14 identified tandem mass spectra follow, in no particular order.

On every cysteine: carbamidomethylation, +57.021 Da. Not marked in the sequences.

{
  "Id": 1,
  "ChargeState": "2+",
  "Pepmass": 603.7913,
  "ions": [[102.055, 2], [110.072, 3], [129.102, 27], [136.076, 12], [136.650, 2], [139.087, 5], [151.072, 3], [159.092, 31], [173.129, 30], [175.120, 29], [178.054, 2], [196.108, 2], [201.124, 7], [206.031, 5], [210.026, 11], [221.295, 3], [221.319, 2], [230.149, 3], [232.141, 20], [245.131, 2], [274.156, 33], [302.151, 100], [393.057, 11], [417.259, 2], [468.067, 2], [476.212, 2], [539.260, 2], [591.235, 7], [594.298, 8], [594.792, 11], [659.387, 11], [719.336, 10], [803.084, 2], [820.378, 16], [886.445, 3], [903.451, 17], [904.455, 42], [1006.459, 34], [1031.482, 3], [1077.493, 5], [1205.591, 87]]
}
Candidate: TVWTKDEDGR
Reliability: 99%
Modified residues: none | Neutral mass: 1205.568 Da
Ions assigned:
- 1006.459: y8
- 159.092: imm W
- 173.129: a2
- 175.120: y1
- 232.141: y2
- 820.378: y7
- 594.792: precursor-H2O++
- 719.336: y6
- 201.124: b2
- 591.235: y5
- 102.055: imm E
- 476.212: y4

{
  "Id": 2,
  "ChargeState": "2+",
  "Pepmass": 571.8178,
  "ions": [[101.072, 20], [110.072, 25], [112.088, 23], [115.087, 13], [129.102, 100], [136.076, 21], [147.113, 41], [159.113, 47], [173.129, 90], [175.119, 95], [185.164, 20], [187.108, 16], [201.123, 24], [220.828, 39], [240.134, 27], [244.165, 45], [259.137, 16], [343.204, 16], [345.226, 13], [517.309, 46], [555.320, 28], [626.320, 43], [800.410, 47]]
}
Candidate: SVRPADLQTR
Reliability: 90%
Modified residues: none | Neutral mass: 1141.621 Da
Ions assigned:
- 175.119: y1
- 159.113: a2
- 800.410: y7
- 517.309: y4
- 626.320: b6
- 112.088: imm R-NH3
- 101.072: imm Q
- 343.204: b3
- 259.137: y2-NH3
- 187.108: b2

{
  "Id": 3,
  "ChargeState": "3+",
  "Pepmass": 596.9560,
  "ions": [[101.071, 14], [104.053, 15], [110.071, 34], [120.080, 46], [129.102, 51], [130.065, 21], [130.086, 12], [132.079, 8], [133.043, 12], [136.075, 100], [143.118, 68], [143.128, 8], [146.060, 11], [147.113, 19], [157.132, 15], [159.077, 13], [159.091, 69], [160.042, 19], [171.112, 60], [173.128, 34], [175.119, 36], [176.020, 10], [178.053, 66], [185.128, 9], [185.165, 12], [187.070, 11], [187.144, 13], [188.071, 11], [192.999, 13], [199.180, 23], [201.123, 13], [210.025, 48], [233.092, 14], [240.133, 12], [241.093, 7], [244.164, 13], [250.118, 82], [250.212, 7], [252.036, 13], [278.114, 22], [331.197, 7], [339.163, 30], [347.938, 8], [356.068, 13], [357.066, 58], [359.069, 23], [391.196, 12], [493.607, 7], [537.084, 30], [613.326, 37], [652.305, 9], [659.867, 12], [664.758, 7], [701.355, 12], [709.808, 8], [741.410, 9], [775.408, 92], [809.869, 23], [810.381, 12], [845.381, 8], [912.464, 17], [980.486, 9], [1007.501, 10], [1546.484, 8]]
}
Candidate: VASLDFEDHPFEVQR
Reliability: 99%
Modified residues: none | Neutral mass: 1787.846 Da
Ions assigned:
- 775.408: y6
- 143.118: a2
- 171.112: b2
- 120.080: imm F
- 175.119: y1
- 110.071: imm H
- 809.869: y13++
- 912.464: y7
- 101.071: imm Q
- 240.133: b3-H2O
- 652.305: y10++
- 845.381: y14++
- 709.808: y11++

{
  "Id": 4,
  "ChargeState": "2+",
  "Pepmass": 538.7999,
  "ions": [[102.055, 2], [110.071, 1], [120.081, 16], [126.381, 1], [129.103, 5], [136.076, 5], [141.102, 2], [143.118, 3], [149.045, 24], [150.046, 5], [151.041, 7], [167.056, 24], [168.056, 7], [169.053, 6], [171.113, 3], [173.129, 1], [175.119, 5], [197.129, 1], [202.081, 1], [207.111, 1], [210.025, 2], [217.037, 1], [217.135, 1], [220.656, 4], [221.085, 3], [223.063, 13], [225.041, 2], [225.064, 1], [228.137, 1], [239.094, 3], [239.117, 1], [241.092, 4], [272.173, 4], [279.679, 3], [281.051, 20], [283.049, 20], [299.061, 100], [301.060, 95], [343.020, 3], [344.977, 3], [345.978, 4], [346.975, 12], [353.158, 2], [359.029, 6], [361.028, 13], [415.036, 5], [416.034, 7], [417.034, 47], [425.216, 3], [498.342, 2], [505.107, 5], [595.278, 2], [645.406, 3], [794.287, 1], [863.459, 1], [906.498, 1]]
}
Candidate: GLTCFLLPR
Reliability: 90%
Modified residues: only the fixed ones | Neutral mass: 1075.585 Da
Ions assigned:
- 120.081: imm F
- 175.119: y1
- 272.173: y2
- 171.113: b2
- 143.118: a2
- 645.406: y5
- 498.342: y4
- 906.498: y7

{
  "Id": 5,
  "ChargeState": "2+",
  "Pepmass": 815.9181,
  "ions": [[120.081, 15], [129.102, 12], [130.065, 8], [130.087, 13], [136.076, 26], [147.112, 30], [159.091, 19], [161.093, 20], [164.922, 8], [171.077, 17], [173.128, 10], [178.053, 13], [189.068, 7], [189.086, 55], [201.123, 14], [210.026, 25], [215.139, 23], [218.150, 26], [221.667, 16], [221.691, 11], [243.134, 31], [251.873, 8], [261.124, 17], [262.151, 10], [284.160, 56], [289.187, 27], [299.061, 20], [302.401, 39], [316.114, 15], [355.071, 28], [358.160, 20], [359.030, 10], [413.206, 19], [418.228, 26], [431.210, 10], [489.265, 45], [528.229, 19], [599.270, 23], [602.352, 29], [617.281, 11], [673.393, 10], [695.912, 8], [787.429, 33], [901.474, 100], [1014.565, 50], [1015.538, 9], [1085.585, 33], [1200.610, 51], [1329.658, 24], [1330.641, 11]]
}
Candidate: TSIEDAINNALAEAAK
Reliability: 99%
Modified residues: none | Neutral mass: 1629.822 Da
Ions assigned:
- 901.474: y9
- 284.160: b3-H2O
- 189.086: b2
- 1200.610: y12
- 1014.565: y10
- 489.265: y5
- 787.429: y8
- 1085.585: y11
- 243.134: internal IE
- 147.112: y1
- 602.352: y6
- 289.187: y3
- 418.228: y4
- 218.150: y2
- 1329.658: y13
- 215.139: internal IE-CO
- 599.270: b6-H2O
- 358.160: internal IED
- 161.093: a2
- 413.206: b4-H2O
- 528.229: b5-H2O
- 171.077: b2-H2O
- 316.114: internal EDA
- 201.123: y2-NH3
- 130.087: y1-NH3
- 129.102: y1-H2O
- 617.281: b6
- 431.210: b4
- 673.393: y7

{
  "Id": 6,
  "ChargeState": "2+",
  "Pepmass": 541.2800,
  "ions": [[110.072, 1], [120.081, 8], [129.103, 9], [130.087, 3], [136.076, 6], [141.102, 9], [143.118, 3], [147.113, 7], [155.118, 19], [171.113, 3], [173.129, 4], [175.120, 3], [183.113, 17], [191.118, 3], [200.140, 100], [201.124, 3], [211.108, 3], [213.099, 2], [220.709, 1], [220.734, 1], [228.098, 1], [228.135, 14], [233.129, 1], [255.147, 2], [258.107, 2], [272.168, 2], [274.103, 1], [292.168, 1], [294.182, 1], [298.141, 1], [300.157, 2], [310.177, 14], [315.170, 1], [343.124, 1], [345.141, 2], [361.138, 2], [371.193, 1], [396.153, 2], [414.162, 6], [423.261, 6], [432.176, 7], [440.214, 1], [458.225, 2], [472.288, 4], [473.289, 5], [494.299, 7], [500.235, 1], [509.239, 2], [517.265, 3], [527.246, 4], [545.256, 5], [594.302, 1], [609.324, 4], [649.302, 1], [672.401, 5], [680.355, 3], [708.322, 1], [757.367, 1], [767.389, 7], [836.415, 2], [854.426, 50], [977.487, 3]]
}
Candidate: NISSADALYK
Reliability: 99%
Modified residues: none | Neutral mass: 1080.545 Da
Ions assigned:
- 200.140: a2
- 854.426: y8
- 183.113: internal IS-H2O
- 228.135: b2
- 310.177: y2
- 129.103: y1-H2O
- 494.299: y4
- 767.389: y7
- 147.113: y1
- 136.076: imm Y
- 423.261: y3
- 173.129: internal IS-CO
- 609.324: y5
- 130.087: y1-NH3
- 211.108: b2-NH3
- 680.355: y6
- 201.124: internal IS
- 258.107: internal ADA
- 361.138: internal SSAD
- 345.141: internal SADA
- 300.157: internal DAL
- 836.415: y8-H2O
- 298.141: b3-NH3
- 292.168: y2-H2O
- 274.103: internal SAD
- 315.170: b3
- 371.193: internal ADAL

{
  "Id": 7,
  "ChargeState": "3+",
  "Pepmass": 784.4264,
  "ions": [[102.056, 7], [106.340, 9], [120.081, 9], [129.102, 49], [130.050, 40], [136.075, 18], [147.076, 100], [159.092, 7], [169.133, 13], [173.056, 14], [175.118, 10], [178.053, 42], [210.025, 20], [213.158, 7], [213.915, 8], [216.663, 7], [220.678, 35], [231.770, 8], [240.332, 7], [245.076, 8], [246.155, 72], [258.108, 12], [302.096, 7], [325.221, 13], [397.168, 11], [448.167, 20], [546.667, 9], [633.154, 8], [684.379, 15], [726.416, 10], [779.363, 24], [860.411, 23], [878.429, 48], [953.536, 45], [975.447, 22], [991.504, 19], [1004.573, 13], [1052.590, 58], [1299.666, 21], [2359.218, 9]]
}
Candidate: VLIREDLNVPVKDGQVQSDAR
Reliability: 90%
Modified residues: none | Neutral mass: 2350.257 Da
Ions assigned:
- 246.155: y2
- 1052.590: b9
- 953.536: b8
- 860.411: y8
- 975.447: y9
- 1299.666: y12
- 325.221: internal PVK
- 175.118: y1
- 726.416: b6
- 213.158: b2
- 102.056: imm E

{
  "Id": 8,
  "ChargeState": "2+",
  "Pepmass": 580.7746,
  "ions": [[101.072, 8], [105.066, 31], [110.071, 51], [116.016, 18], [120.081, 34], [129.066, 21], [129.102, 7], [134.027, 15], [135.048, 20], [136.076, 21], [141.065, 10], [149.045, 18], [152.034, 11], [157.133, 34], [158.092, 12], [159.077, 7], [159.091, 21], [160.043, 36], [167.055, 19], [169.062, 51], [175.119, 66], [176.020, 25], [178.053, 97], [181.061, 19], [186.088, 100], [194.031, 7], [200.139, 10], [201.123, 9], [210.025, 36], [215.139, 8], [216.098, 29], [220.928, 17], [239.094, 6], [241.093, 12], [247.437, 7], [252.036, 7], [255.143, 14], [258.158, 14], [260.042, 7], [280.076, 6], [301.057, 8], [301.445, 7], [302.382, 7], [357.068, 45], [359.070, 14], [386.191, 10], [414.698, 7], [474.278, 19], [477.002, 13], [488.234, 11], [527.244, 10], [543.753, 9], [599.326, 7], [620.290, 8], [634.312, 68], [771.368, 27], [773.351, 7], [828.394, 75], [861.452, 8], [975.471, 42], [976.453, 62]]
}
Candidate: GQFGHCWIR
Reliability: 99%
Modified residues: only the fixed ones | Neutral mass: 1159.535 Da
Ions assigned:
- 186.088: b2
- 828.394: y6
- 634.312: y4
- 175.119: y1
- 110.071: imm H
- 169.062: b2-NH3
- 975.471: y7
- 120.081: imm F
- 771.368: y5
- 159.091: imm W
- 474.278: y3
- 158.092: a2
- 488.234: y7++
- 527.244: b5
- 386.191: y5++
- 543.753: y8-NH3++
- 101.072: imm Q
- 414.698: y6++

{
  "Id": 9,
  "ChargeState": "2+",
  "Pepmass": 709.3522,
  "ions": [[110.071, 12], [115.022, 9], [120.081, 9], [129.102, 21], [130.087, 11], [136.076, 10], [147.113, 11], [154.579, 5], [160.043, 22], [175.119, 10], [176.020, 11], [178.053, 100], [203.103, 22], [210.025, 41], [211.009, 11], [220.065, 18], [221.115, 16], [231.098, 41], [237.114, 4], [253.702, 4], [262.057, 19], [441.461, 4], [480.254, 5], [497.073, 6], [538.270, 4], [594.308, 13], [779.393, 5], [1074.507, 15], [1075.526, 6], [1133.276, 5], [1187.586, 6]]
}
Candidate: TELGTHEGLEGFK
Reliability: 90%
Modified residues: none | Neutral mass: 1416.690 Da
Ions assigned:
- 231.098: b2
- 203.103: a2
- 129.102: y1-H2O
- 1074.507: y10
- 594.308: y11++
- 110.071: imm H
- 147.113: y1
- 130.087: y1-NH3
- 120.081: imm F
- 1187.586: y11
- 779.393: y7
- 480.254: y4

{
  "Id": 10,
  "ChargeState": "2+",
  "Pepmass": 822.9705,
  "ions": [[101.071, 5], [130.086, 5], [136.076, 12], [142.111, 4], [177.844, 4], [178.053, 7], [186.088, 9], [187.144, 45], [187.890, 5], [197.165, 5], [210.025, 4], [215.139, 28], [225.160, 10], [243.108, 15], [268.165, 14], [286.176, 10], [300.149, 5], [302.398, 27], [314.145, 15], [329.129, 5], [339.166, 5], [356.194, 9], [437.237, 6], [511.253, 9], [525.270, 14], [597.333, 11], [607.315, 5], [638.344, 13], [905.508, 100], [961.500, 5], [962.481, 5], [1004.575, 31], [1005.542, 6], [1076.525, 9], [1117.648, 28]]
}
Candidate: TLANQIVPAVLGSSFK
Reliability: 90%
Modified residues: none | Neutral mass: 1643.926 Da
Ions assigned:
- 905.508: y9
- 187.144: a2
- 1004.575: y10
- 215.139: b2
- 1117.648: y11
- 314.145: internal ANQ
- 243.108: internal NQ
- 268.165: b3-H2O
- 525.270: y5
- 638.344: y6
- 286.176: b3
- 356.194: internal NQI
- 186.088: internal AN
- 511.253: b5-NH3
- 130.086: y1-NH3
- 101.071: imm Q

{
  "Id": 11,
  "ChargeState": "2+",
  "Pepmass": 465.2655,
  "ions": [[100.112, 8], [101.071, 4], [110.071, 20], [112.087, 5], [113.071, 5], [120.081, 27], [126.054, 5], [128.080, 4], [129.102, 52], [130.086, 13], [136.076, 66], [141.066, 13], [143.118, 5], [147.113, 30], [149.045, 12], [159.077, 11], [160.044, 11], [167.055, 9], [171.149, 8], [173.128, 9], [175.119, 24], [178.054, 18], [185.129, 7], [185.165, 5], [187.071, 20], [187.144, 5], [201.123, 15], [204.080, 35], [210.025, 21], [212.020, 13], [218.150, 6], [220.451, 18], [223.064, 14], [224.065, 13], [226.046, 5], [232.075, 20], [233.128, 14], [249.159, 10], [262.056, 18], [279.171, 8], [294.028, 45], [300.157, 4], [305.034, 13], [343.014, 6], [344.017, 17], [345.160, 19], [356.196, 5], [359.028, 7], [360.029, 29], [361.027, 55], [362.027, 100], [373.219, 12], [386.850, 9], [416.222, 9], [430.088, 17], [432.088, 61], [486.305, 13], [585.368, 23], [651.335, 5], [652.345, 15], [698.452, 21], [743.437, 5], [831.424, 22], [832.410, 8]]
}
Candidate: CALVIPTR
Reliability: 99%
Modified residues: only the fixed ones | Neutral mass: 928.516 Da
Ions assigned:
- 204.080: a2
- 175.119: y1
- 585.368: y5
- 698.452: y6
- 232.075: b2
- 345.160: b3
- 486.305: y4
- 373.219: y3
- 356.196: y3-NH3
- 112.087: imm R-NH3

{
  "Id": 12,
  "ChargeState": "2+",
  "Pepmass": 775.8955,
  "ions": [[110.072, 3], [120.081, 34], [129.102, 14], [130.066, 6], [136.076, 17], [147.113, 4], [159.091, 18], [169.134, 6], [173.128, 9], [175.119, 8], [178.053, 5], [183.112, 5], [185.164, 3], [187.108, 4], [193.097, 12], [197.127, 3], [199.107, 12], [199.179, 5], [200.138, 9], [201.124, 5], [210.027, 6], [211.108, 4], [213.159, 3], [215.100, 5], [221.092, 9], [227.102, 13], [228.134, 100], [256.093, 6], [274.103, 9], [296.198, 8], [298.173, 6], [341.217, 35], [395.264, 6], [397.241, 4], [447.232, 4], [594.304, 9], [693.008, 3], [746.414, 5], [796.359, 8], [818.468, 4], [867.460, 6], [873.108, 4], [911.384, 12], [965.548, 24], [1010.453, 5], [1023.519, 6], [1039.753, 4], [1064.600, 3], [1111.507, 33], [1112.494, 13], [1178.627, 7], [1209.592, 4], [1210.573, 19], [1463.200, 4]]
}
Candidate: LNLVTVDSDFGGWK
Reliability: 99%
Modified residues: none | Neutral mass: 1549.776 Da
Ions assigned:
- 228.134: b2
- 341.217: b3
- 120.081: imm F
- 1111.507: y10
- 1210.573: y11
- 159.091: imm W
- 129.102: y1-H2O
- 911.384: y8
- 594.304: y5
- 200.138: a2
- 173.128: internal VT-CO
- 796.359: y7
- 201.124: internal VT
- 1010.453: y9
- 215.100: internal VD
- 183.112: internal VT-H2O
- 147.113: y1
- 447.232: y4
- 211.108: b2-NH3
- 187.108: internal VD-CO
- 185.164: internal LV-CO
- 213.159: internal LV

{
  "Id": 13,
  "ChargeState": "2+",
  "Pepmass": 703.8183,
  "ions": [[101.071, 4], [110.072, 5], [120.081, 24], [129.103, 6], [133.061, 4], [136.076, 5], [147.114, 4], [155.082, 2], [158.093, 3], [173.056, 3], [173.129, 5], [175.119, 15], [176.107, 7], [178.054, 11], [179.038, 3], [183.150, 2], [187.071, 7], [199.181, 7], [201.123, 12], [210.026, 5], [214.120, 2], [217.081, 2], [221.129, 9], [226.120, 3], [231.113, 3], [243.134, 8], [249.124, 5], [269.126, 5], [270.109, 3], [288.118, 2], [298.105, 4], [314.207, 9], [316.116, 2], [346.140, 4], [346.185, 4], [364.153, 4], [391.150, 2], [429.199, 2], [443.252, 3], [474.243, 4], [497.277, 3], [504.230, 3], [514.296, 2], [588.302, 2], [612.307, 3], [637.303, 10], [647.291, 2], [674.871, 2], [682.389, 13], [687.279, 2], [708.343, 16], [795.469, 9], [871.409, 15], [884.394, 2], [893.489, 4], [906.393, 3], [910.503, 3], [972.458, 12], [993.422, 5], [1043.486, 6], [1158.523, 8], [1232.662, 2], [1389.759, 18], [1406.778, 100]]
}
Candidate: FTDATYAYQGGGR
Reliability: 99%
Modified residues: none | Neutral mass: 1405.622 Da
Ions assigned:
- 120.081: imm F
- 708.343: y7
- 871.409: y8
- 175.119: y1
- 972.458: y9
- 637.303: y6
- 221.129: a2
- 1158.523: y11
- 1043.486: y10
- 249.124: b2
- 136.076: imm Y
- 364.153: b3
- 346.140: b3-H2O
- 346.185: y4
- 474.243: y5
- 101.071: imm Q
- 231.113: b2-H2O
- 270.109: internal TDA-H2O
- 158.093: y1-NH3
- 288.118: internal TDA

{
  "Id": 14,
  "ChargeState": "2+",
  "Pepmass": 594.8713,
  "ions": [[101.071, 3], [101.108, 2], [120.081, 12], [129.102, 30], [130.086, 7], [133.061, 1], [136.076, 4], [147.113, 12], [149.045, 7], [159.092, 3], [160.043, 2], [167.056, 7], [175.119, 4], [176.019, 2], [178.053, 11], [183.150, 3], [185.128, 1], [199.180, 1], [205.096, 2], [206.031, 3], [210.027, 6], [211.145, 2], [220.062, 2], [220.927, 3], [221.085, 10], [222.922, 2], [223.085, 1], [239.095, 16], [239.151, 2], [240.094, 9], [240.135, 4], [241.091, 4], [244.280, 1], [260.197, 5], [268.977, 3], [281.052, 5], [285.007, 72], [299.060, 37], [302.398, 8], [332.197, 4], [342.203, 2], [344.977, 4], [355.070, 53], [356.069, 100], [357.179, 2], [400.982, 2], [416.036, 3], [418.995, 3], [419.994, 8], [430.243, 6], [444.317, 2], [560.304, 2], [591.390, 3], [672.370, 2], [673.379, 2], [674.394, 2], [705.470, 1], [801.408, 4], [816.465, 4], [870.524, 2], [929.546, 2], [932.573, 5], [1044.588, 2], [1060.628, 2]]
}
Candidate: KQDIIFALLK
Reliability: 90%
Modified residues: none | Neutral mass: 1187.728 Da
Ions assigned:
- 129.102: y1-H2O
- 120.081: imm F
- 147.113: y1
- 130.086: y1-NH3
- 260.197: y2
- 932.573: y8
- 240.135: b2-NH3
- 816.465: b7
- 101.071: imm Q
- 591.390: y5
- 239.151: b2-H2O
- 929.546: b8
- 1060.628: y9
- 444.317: y4
- 101.108: a1

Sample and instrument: Digestion was done with trypsin. MS/MS acquired on Orbitrap Fusion. Fragment m/z values are singly charged equivalents where a charge could be assigned, and as recorded otherwise.